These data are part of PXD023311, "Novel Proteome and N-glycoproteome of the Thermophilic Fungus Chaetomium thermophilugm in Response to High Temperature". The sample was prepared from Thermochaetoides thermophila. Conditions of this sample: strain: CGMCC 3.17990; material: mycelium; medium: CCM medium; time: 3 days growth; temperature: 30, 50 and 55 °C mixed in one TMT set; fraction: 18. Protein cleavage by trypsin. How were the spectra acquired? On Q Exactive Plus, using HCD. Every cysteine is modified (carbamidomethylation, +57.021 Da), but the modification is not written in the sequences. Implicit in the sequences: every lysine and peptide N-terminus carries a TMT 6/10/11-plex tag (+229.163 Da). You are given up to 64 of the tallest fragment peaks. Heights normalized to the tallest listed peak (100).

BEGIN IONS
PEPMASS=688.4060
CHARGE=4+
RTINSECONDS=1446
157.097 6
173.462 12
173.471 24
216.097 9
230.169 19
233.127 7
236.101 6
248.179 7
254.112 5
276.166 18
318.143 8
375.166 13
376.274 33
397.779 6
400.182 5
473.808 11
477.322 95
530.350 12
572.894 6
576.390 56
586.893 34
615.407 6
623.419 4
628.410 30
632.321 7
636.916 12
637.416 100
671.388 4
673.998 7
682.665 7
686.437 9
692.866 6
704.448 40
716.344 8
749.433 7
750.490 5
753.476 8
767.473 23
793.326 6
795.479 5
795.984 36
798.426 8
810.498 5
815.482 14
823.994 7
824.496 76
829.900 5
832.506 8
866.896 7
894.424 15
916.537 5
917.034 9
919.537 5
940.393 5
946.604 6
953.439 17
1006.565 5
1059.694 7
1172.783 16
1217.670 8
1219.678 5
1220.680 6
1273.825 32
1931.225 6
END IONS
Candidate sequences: {"KYPVLLTPYGGPSSQQVTK": "99%"}
Modifications: only the fixed ones
Monoisotopic mass: 2749.5987 Da
Error: -1.4 ppm
Intensity explained: 73%
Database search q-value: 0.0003
From protein: Probable dipeptidyl-aminopeptidase B (CTHT_0021920, G0S3Y9)
Organism: Chaetomium thermophilum
Neutral mass: 2749.595 Da
Residues whose order the peaks leave open: K1-Y2, P3-V4, P8-Y9
What each peak is:
mz,ion
216.097,int SQ
230.169,whole tag
318.143,int PYG
375.166,int PYGG
376.274,y1
400.182,int PSSQ
473.808,b4^2
477.322,y2
530.350,b5^2
576.390,y3
586.893,b6^2
628.410,b7-18^2
637.416,b7^2
686.437,y4-18
704.448,y4
750.490,b2
767.473,b9^2
795.984,b10^2
815.482,y5-17
824.496,b11^2
832.506,y5
916.537,b13^2
917.034,b13^2 iso1
919.537,y6
946.604,b4
1006.565,y7
1059.694,b5
1172.783,b6
1217.670,y10
1273.825,b7